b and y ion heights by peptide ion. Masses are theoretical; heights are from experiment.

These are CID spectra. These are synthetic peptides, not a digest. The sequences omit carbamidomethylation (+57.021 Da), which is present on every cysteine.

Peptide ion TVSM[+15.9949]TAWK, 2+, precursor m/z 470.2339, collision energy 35
BEGIN PEAKS
147.113 Th / 1 = y1
201.123 Th / 25 = b2
288.155 Th / 1 = b3
333.192 Th / 3 = y2
370.176 Th / 3 = y6^2
404.229 Th / 1 = y3
419.710 Th / 1 = y7^2
435.191 Th / 1 = b4
505.277 Th / 1 = y4
536.238 Th / 1 = b5
607.276 Th / 1 = b6
652.312 Th / 1 = y5
739.344 Th / 100 = y6
793.355 Th / 2 = b7
838.413 Th / 1 = y7
END PEAKS

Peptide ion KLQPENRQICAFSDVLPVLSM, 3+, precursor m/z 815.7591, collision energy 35
BEGIN PEAKS
237.090 Th / 1 = y2
242.186 Th / 1 = b2
350.174 Th / 2 = y3
370.245 Th / 1 = b3
449.243 Th / 1 = y4
467.298 Th / 1 = b4
546.296 Th / 18 = y5
554.317 Th / 1 = b9^2
596.340 Th / 1 = b5
634.332 Th / 3 = b10^2
659.380 Th / 4 = y6
710.383 Th / 1 = b6
743.385 Th / 4 = b12^2
758.448 Th / 1 = y7
786.901 Th / 2 = b13^2
844.415 Th / 2 = b14^2
866.484 Th / 1 = b7
868.447 Th / 1 = y15^2
873.475 Th / 1 = y8
893.949 Th / 14 = b15^2
925.469 Th / 1 = y16^2
950.491 Th / 100 = b16^2
960.507 Th / 1 = y9
994.543 Th / 1 = b8
999.017 Th / 2 = b17^2
1038.516 Th / 1 = y18^2
1048.552 Th / 44 = b18^2
1102.546 Th / 1 = y19^2
1105.094 Th / 47 = b19^2
1107.575 Th / 1 = y10
1107.627 Th / 1 = b9
1148.609 Th / 9 = b20^2
1159.088 Th / 1 = y20^2
1178.613 Th / 1 = y11
1267.658 Th / 1 = b10
1338.643 Th / 1 = y12
1338.695 Th / 1 = b11
1451.727 Th / 1 = y13
1485.763 Th / 1 = b12
1786.891 Th / 1 = b15
END PEAKS

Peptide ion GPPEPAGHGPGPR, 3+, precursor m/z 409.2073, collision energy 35
BEGIN PEAKS
155.081 Th / 77 = b2
165.100 Th / 1 = y3^2
175.119 Th / 1 = y1
242.137 Th / 1 = y5^2
252.134 Th / 6 = b3
272.172 Th / 1 = y2
310.667 Th / 2 = y6^2
329.193 Th / 1 = y3
339.178 Th / 2 = y7^2
372.177 Th / 7 = b8^2
374.696 Th / 2 = y8^2
381.177 Th / 21 = b4
400.688 Th / 11 = b9^2
423.222 Th / 100 = y9^2
426.246 Th / 4 = y4
483.267 Th / 10 = y5
487.744 Th / 16 = y10^2
526.251 Th / 1 = b12^2
549.267 Th / 1 = b6
606.288 Th / 1 = b7
620.326 Th / 1 = y6
677.348 Th / 1 = y7
743.347 Th / 1 = b8
748.385 Th / 1 = y8
800.369 Th / 1 = b9
845.438 Th / 8 = y9
END PEAKS

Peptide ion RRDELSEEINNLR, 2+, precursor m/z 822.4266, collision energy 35
BEGIN PEAKS
288.203 Th / 3 = y2
313.210 Th / 9 = b2
379.201 Th / 1 = b6^2
379.711 Th / 1 = y6^2
402.246 Th / 2 = y3
428.236 Th / 15 = b3
443.723 Th / 1 = b7^2
444.233 Th / 1 = y7^2
508.244 Th / 1 = b8^2
516.289 Th / 2 = y4
544.291 Th / 1 = y9^2
557.279 Th / 3 = b4
564.786 Th / 2 = b9^2
608.812 Th / 1 = y10^2
621.807 Th / 1 = b10^2
629.373 Th / 17 = y5
666.326 Th / 1 = y11^2
670.363 Th / 4 = b5
678.829 Th / 6 = b11^2
735.371 Th / 20 = b12^2
744.376 Th / 100 = y12^2
757.395 Th / 7 = b6
758.416 Th / 23 = y6
886.438 Th / 9 = b7
887.458 Th / 6 = y7
974.490 Th / 3 = y8
1015.480 Th / 7 = b8
1087.574 Th / 14 = y9
1128.564 Th / 1 = b9
1216.617 Th / 44 = y10
1242.607 Th / 3 = b10
1331.644 Th / 33 = y11
1356.650 Th / 2 = b11
1469.734 Th / 5 = b12
1487.745 Th / 3 = y12
END PEAKS

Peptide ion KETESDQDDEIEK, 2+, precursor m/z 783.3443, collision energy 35
BEGIN PEAKS
258.145 Th / 24 = b2
276.155 Th / 16 = y2
345.651 Th / 1 = b6^2
359.193 Th / 3 = b3
389.239 Th / 21 = y3
409.680 Th / 1 = b7^2
438.701 Th / 1 = y7^2
467.193 Th / 1 = b8^2
488.235 Th / 15 = b4
496.214 Th / 1 = y8^2
518.282 Th / 54 = y4
524.707 Th / 2 = b9^2
575.267 Th / 8 = b5
589.228 Th / 5 = b10^2
604.252 Th / 1 = y10^2
633.309 Th / 74 = y5
645.770 Th / 4 = b11^2
654.776 Th / 7 = y11^2
690.294 Th / 84 = b6
710.292 Th / 6 = b12^2
719.297 Th / 2 = y12^2
748.336 Th / 24 = y6
818.353 Th / 8 = b7
876.395 Th / 76 = y7
933.380 Th / 68 = b8
991.421 Th / 35 = y8
1048.406 Th / 83 = b9
1078.453 Th / 94 = y9
1177.449 Th / 48 = b10
1207.496 Th / 32 = y10
1290.533 Th / 66 = b11
1308.544 Th / 100 = y11
1419.576 Th / 72 = b12
1437.586 Th / 65 = y12
END PEAKS

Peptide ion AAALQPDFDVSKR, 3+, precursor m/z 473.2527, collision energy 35
BEGIN PEAKS
143.081 Th / 3 = b2
152.111 Th / 1 = y2^2
175.119 Th / 1 = y1
195.627 Th / 1 = y3^2
214.119 Th / 5 = b3
245.161 Th / 1 = y4^2
302.674 Th / 1 = y5^2
303.214 Th / 1 = y2
327.203 Th / 4 = b4
376.208 Th / 2 = y6^2
390.246 Th / 1 = y3
433.722 Th / 1 = y7^2
455.261 Th / 6 = b5
482.248 Th / 17 = y8^2
489.314 Th / 1 = y4
546.278 Th / 12 = y9^2
552.314 Th / 1 = b6
602.820 Th / 13 = y10^2
622.320 Th / 1 = b12^2
638.338 Th / 100 = y11^2
667.341 Th / 1 = b7
673.857 Th / 6 = y12^2
751.410 Th / 1 = y6
814.409 Th / 1 = b8
866.437 Th / 1 = y7
929.436 Th / 1 = b9
963.489 Th / 1 = y8
1028.505 Th / 1 = b10
1091.548 Th / 1 = y9
END PEAKS